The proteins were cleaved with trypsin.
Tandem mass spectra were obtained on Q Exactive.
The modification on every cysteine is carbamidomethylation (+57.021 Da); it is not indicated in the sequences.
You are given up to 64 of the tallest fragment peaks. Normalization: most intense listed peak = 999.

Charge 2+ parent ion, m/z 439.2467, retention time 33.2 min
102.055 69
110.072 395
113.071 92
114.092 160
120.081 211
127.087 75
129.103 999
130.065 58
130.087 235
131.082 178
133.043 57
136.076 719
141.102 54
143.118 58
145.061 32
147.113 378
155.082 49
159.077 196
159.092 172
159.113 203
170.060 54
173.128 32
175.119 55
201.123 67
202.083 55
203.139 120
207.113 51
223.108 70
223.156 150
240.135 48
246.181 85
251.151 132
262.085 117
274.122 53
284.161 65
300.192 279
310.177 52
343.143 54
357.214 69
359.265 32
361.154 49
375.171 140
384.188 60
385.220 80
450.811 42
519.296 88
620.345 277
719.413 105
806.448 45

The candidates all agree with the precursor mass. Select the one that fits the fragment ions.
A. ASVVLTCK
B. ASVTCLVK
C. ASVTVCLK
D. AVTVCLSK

Choose B, ASVTCLVK. Totals of matched b and y ions: 6 for A, 8 for B, 6 for C and 2 for D.

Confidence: confident, 99%
Fragment ions:
* 129.103 = y1-H2O
* 130.087 = y1-NH3
* 131.082 = a2
* 133.043 = imm(C(cam))
* 147.113 = y1
* 159.077 = b2
* 240.135 = b3-H2O
* 246.181 = y2
* 343.143 = internal-VTC-H2O
* 359.265 = y3
* 361.154 = internal-VTC
* 375.171 = internal-TCL
* 519.296 = y4
* 620.345 = y5
* 719.413 = y6
* 806.448 = y7